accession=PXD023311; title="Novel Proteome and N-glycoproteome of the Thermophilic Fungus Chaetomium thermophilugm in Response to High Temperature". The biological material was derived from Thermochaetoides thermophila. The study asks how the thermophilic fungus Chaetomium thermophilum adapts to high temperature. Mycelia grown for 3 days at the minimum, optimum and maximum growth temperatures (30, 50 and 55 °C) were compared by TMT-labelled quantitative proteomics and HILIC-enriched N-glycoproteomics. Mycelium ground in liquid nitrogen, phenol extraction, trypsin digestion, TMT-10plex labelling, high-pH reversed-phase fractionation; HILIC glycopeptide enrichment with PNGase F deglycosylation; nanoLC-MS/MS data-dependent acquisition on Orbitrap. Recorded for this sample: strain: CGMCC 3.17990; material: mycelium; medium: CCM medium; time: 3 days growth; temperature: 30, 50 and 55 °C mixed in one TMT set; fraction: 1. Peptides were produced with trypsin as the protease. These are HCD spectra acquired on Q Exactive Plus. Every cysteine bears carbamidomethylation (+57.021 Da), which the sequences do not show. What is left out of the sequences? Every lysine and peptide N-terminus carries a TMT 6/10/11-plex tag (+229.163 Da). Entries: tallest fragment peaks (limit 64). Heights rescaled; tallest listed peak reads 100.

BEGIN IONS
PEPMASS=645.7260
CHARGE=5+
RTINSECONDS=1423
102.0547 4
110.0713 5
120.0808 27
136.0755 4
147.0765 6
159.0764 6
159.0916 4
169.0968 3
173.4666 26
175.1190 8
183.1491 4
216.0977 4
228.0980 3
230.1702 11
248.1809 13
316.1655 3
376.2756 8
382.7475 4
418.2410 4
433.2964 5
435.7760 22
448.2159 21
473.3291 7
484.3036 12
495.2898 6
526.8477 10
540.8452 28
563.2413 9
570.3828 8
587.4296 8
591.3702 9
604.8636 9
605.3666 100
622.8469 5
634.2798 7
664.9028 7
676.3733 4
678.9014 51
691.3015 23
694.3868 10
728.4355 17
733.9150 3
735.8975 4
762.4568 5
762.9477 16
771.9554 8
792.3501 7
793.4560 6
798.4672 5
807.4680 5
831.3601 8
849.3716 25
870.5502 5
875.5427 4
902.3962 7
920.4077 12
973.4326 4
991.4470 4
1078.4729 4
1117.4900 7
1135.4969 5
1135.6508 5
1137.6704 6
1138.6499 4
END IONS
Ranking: {"KPGEPIEFVSASSSNTGSAAGTGADSGER": "near certain"}
Formula: C129[13C]8H220N36[15N]2O51
Calculated monoisotopic mass: 3223.5999 Da
Precursor error: -1.9 ppm
Explained intensity: 70%
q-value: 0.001
Source protein: HCNGP-like protein (CTHT_0003720, G0RZP7)
Position in protein: 284-312
Order not fixed by the main ion series: P2-E4, S12-T16, S26-E28
Fragment matches: 102.0547 -> immonium E, 120.0808 -> immonium F, 159.0764 -> int(SA), 175.1190 -> y1, 216.0977 -> y4-NH3^2+, 230.1702 -> cleaved tag, 435.7760 -> b4^2+, 448.2159 -> y4, 484.3036 -> b5^2+, 540.8452 -> b6^2+, 563.2413 -> y5, 587.4296 -> b1, 605.3666 -> b7^2+, 634.2798 -> y6, 678.9014 -> b8^2+, 691.3015 -> y7, 728.4355 -> b9^2+, 762.9477 -> b10-H2O^2+, 771.9554 -> b10^2+, 792.3501 -> y8, 798.4672 -> b11-H2O^2+, 807.4680 -> b11^2+, 831.3601 -> y9-H2O, 849.3716 -> y9, 870.5502 -> b4, 902.3962 -> y10-H2O, 920.4077 -> y10, 973.4326 -> y11-H2O, 991.4470 -> y11, 1078.4729 -> y12, 1117.4900 -> y13-H2O, 1135.4969 -> y13